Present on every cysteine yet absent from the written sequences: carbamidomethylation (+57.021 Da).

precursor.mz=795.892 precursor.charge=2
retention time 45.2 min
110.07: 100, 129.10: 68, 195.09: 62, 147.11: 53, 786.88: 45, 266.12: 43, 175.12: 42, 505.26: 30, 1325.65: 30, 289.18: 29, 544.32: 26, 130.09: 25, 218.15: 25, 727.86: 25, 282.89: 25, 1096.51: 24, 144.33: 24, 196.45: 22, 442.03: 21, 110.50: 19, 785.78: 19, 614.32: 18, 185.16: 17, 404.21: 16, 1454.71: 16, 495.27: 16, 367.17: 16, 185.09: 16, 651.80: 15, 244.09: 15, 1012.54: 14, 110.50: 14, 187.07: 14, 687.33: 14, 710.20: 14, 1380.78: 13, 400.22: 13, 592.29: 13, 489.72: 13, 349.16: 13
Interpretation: HGATKDESFITDAAK
Match probability: 99%
Other contenders: none
Modified residues: none
Formula: C68H107N19O25
Matched intensity: 62%
Bond coverage: 9 of 14
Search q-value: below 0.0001
Protein's organism: Sparus aurata
Residues the ladder does not order: H1-G2, D6-I10
Peak annotations:
110.07: 100 <imm(H)>, 129.10: 68 <y1-H2O>, 195.09: 62 <b2>, 147.11: 53 <y1>, 786.88: 45 <precursor-H2O²⁺>, 266.12: 43 <b3>, 175.12: 42 <?>, 505.26: 30 <y5>, 1325.65: 30 <y12>, 289.18: 29 <y3>, 544.32: 26 <?>, 130.09: 25 <y1-NH3>, 218.15: 25 <y2>, 727.86: 25 <?>, 282.89: 25 <?>, 1096.51: 24 <y10>, 144.33: 24 <?>, 196.45: 22 <?>, 442.03: 21 <?>, 110.50: 19 <?>, 785.78: 19 <?>, 614.32: 18 <?>, 185.16: 17 <?>, 404.21: 16 <y4>, 1454.71: 16 <?>, 495.27: 16 <b5>, 367.17: 16 <b4>, 185.09: 16 <?>, 651.80: 15 <b12²⁺>, 244.09: 15 <?>, 1012.54: 14 <?>, 110.50: 14 <?>, 187.07: 14 <int DA>, 687.33: 14 <?>, 710.20: 14 <?>, 1380.78: 13 <?>, 400.22: 13 <?>, 592.29: 13 <b6-H2O>, 489.72: 13 <?>, 349.16: 13 <b4-H2O>

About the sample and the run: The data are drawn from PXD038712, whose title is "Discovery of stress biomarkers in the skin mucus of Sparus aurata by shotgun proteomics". This one is from Sparus aurata. Sample conditions: material: skin mucus; treatment: hypoxia. Cleavage enzyme: trypsin. Mass spectrometer: Q Exactive.